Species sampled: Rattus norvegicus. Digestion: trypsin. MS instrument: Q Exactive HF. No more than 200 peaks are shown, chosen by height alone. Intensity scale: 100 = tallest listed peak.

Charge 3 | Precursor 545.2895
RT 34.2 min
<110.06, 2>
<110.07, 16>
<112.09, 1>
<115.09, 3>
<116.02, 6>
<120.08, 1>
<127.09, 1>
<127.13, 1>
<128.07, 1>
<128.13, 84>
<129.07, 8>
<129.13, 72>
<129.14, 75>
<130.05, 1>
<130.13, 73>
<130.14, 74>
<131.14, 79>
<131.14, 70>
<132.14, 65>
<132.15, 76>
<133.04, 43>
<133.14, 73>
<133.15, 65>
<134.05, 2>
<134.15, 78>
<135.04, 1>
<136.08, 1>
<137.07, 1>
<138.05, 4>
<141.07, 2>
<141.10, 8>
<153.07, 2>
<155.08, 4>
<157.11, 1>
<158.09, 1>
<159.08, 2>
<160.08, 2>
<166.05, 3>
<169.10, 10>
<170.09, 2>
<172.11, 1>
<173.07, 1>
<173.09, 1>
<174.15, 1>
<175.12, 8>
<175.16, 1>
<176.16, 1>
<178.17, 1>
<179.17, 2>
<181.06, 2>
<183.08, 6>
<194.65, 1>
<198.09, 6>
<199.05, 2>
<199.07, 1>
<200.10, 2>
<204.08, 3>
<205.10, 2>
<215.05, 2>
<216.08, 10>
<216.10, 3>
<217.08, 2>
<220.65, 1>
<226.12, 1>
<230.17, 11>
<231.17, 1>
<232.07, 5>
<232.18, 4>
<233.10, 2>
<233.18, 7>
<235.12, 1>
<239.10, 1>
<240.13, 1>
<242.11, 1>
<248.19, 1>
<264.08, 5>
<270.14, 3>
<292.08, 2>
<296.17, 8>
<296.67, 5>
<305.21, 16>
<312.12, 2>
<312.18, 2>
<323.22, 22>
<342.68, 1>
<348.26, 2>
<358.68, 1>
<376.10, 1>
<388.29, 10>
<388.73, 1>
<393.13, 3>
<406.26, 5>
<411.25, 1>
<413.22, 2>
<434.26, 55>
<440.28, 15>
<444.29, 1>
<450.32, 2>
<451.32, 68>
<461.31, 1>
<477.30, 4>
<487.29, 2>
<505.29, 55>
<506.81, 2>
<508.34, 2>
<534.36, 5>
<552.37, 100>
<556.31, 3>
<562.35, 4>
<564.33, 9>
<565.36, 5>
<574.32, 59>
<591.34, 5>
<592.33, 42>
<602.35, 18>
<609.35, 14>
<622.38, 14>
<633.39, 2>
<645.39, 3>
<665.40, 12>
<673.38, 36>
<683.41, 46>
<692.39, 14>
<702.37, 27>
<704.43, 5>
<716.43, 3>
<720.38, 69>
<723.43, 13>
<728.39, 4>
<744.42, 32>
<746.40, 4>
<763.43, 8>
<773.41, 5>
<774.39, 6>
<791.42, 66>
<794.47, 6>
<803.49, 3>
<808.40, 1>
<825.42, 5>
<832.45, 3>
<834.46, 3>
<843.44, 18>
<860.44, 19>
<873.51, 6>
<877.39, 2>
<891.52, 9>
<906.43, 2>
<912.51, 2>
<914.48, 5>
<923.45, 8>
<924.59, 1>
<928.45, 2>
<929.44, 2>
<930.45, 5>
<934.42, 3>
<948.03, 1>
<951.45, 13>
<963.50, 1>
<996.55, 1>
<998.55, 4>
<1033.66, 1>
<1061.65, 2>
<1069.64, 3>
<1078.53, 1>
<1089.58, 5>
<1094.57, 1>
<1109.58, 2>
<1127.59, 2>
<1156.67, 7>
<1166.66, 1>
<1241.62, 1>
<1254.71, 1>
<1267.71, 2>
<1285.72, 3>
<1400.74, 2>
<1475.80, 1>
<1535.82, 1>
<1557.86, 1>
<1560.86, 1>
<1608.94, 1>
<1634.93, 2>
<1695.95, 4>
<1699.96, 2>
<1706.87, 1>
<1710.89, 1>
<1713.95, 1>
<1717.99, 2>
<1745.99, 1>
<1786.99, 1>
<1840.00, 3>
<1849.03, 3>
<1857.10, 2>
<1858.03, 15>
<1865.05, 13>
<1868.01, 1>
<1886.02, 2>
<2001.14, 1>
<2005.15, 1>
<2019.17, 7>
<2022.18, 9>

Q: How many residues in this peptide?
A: Peptide length = 9 residues.

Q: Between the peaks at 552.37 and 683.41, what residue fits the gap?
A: The step is 131.04; methionine (M) has residue mass 131.04 and matches it.

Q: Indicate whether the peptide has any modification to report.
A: Yes, it carries a TMTpro tag on the N-terminus, carbamidomethylation on C6 and a TMTpro tag on K9.

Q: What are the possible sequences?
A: (+304.21)-EASQAC(+57.02)MTK(+304.21)
Match confidence: almost certain

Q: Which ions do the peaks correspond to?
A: {"451.32": "y1", "552.37": "y2", "683.41": "y3", "843.44": "y4", "914.48": "y5", "434.26": "b1", "505.29": "b2", "592.33": "b3", "720.38": "b4", "791.42": "b5", "951.45": "b6", "534.36": "y2-H2O", "665.40": "y3-H2O", "825.42": "y4-H2O", "413.22": "y4-H2O 2+", "487.29": "b2-H2O", "574.32": "b3-H2O", "702.37": "b4-H2O", "773.41": "b5-H2O", "774.39": "b5-NH3", "934.42": "b6-NH3", "406.26": "a1", "477.30": "a2", "564.33": "a3", "692.39": "a4", "763.43": "a5", "923.45": "a6", "141.07": "AS-H2O internal", "159.08": "AS internal", "172.11": "QA-CO internal", "198.09": "SQ-H2O internal", "200.10": "QA internal", "204.08": "AC(+57.02)-CO internal", "205.10": "MT-CO internal", "216.10": "SQ internal", "232.07": "AC(+57.02) internal", "233.10": "MT internal", "264.08": "C(+57.02)M-CO internal", "292.08": "C(+57.02)M internal", "393.13": "C(+57.02)MT internal", "133.04": "Imm-C(cam)", "305.21": "whole tag", "127.13": "reporter", "128.13": "reporter", "129.13": "reporter", "129.14": "reporter", "130.13": "reporter", "130.14": "reporter", "131.14": "reporter", "131.14": "reporter", "132.14": "reporter", "132.15": "reporter", "133.14": "reporter", "133.15": "reporter", "134.15": "reporter", "134.05": "Imm-C(cam) 13C"}
Probably co-isolated: (+304.21)-TNLAVHEDK(+304.21), 3+, precursor 545.65. Ions: b3 633.39, b4 704.43, b5 803.49, y4 832.45